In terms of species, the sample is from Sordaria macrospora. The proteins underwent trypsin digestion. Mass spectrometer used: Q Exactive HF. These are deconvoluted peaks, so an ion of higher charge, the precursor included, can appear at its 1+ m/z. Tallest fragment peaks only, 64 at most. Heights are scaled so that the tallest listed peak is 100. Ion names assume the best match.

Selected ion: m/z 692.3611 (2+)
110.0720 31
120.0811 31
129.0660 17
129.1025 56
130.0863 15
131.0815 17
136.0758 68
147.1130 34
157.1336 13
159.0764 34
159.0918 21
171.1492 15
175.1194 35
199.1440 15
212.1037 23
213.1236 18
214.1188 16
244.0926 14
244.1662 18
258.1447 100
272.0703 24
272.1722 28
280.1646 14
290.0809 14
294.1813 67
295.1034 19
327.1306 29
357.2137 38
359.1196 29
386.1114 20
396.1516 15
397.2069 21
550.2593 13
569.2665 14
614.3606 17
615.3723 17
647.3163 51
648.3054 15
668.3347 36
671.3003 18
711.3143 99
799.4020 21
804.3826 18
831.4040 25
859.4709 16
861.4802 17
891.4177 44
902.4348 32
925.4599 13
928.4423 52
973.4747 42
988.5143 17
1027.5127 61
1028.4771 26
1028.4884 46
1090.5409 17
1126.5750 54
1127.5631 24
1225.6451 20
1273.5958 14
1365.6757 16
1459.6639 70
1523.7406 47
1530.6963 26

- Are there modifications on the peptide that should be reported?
  No modifications to list.

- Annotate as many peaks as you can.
  147.1130 y1+ +K
294.1813 y2+ +F
671.3003 y5+ +DFD
799.4020 y6+ +K
928.4423 y7+ +E
1027.5127 y8+ +V
1126.5750 y9+ +V
1225.6451 y10+ +V
159.0764 b2+ +SA
258.1447 b3+ +V
357.2137 b4+ +V
1090.5409 b10+
129.1025 y1-H2O+
130.0863 y1-NH3+
131.0815 a2+
120.0811 F immonium

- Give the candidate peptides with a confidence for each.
  1. SAVVVEKDFDFK (prob. 99%)

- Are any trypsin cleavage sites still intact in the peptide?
  1, on the C-terminal side of K7.

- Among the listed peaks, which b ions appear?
  b2, b3, b4 and b10.

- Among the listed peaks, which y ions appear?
  y1, y2, y5, y6, y7, y8, y9 and y10.